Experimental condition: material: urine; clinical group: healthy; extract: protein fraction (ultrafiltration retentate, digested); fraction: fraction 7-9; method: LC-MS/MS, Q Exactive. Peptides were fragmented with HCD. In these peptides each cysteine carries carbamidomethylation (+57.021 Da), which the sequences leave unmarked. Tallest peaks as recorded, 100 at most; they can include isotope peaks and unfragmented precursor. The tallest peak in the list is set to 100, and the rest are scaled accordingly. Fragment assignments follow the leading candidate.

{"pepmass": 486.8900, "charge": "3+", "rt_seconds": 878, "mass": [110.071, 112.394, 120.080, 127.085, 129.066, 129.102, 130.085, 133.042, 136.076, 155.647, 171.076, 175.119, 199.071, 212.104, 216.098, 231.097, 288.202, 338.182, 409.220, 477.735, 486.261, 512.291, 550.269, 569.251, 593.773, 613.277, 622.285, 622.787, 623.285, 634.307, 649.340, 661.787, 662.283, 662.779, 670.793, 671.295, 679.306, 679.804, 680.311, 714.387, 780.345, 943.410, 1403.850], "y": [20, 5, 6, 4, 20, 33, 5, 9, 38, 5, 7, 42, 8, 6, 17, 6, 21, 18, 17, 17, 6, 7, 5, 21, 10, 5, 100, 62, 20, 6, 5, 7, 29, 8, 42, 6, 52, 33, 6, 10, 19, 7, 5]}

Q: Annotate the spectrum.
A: 133.042 -> immonium C(cam), 136.076 -> immonium Y, 175.119 -> y1, 199.071 -> b2-NH3, 212.104 -> internal-PN, 216.098 -> b2, 338.182 -> y2, 409.220 -> y3, 569.251 -> y4, 593.773 -> y9^2, 613.277 -> y10-H2O^2, 622.285 -> y10^2, 622.787 -> y10^2 M+1, 623.285 -> y10^2 M+2, 662.283 -> b6-NH3, 670.793 -> y11-NH3^2, 671.295 -> y11-NH3^2 M+1, 780.345 -> y6, 943.410 -> y7

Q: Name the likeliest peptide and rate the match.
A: TNGSRYPNCAYR - 99%

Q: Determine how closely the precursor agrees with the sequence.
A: The deviation from the calculated m/z of 486.8896 is +0.8 ppm.

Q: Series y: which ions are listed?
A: y1, y2, y3, y4, y6, y7, y9 and y10.

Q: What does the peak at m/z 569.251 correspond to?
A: The ion y4 accounts for m/z 569.251: the last 4 residues (CAYR), charge 1+.